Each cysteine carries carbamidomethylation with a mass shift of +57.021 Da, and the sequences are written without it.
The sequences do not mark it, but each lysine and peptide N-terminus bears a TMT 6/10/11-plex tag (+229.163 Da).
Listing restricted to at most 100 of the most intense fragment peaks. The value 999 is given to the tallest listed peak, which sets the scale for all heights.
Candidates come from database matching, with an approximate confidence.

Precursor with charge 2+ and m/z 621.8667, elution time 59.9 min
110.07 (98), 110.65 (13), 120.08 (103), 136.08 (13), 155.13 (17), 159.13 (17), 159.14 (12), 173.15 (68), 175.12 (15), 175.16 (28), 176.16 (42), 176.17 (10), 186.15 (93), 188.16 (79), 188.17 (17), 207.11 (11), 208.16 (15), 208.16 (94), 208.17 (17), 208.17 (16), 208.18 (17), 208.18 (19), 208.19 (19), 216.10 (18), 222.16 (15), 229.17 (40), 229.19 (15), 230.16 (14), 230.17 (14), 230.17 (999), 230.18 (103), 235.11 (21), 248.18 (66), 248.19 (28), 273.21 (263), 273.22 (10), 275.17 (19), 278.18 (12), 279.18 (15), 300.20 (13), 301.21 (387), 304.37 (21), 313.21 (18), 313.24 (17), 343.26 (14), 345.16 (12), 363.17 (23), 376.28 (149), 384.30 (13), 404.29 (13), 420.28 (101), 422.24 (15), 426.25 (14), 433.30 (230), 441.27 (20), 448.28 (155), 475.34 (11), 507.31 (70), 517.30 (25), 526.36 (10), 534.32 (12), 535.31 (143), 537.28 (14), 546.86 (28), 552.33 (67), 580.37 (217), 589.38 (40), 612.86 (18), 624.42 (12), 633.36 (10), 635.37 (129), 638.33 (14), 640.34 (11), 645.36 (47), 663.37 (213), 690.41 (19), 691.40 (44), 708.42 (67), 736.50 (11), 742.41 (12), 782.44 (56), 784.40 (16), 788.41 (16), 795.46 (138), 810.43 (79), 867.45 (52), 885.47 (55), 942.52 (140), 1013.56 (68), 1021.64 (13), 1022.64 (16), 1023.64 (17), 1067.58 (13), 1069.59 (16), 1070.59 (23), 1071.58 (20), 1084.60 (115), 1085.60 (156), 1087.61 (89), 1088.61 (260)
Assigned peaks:
376.28	y(1) +K
433.30	y(2) +G
580.37	y(3) +F
708.42	y(4) +Q
795.46	y(5) +S
942.52	y(6) +F
301.21	b(1) +A
448.28	b(2) +F
535.31	b(3) +S
663.37	b(4) +Q
810.43	b(5) +F
867.45	b(6) +G
690.41	y(4)-18
691.40	y(4)-17
517.30	b(3)-18
645.36	b(4)-18
273.21	a(1)
420.28	a(2)
507.31	a(3)
635.37	a(4)
782.44	a(5)
612.86	precursor-18^2+
207.11	int FS-28
216.10	int SQ
235.11	int FS
345.16	int FSQ-18
363.17	int FSQ
120.08	Imm-F
230.17	intact tag
Putative IDs:
1. AFSQFGK	high
Mods: only the fixed ones | Elemental formula: C53[13C]8H93N11[15N]2O14 | Share of listed intensity explained: 62% | Bonds covered: 6 of 6 | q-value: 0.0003 | From protein: Heterogeneous nuclear ribonucleoprotein Q (SYNCRIP, O60506) | Residues: 357-363 | Order taken from the database: none

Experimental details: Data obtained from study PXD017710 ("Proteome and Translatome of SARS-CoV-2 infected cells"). Sample organism: Homo sapiens. Sample details: run type: fraction series; material: cells; fraction: 8. Digested with trypsin. The peptide ions were fragmented by HCD; the mass spectrometer was Q Exactive HF.